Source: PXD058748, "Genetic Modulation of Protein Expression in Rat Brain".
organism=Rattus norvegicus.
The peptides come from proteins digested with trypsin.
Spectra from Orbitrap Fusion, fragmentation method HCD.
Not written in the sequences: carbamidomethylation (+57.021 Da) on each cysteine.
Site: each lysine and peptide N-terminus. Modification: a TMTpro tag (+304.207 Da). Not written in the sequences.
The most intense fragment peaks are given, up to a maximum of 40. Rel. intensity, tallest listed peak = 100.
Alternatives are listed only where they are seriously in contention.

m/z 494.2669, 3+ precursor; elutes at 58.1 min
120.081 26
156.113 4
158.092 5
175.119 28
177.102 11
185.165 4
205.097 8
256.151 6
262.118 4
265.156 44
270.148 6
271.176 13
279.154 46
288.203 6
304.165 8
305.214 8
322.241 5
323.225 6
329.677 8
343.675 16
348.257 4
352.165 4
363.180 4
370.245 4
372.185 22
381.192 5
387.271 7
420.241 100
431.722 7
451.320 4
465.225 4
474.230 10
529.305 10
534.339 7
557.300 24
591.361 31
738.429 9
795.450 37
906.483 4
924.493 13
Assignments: y1 +R = 175.119; y2 +L = 288.203; y3 +V = 387.271; y4 +F = 534.339; y5 +G = 591.361; y6 +F = 738.429; y7 +G = 795.450; y8 +E = 924.493; b1 +D = 420.241; b2 +H = 557.300; b2^2+ = 279.154; b3^2+ +E = 343.675; b4^2+ +G = 372.185; b6^2+ +FG = 474.230; y1-NH3 = 158.092; y2-NH3 = 271.176; y3-NH3 = 370.245; y8-H2O = 906.483; b2-H2O^2+ = 270.148; b4-H2O^2+ = 363.180; b6-H2O^2+ = 465.225; a2 = 529.305; int GF-CO = 177.102; int GF = 205.097; int GFG = 262.118; int GFV = 304.165; int FGF = 352.165; imm F = 120.081; whole tag = 305.214
Suggested sequence: DHEGFGFVLR - high
Mods: only the fixed ones | Chemical formula: C62[13C]7H102N16[15N]2O18 | Theoretical neutral mass: 1479.7795 Da | Mass error: -0.4 ppm | Intensity explained: 83% | Cleavages seen: 9 of 9 | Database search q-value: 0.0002 | Observed mass: 1479.779 Da | Order not fixed by the main ion series: none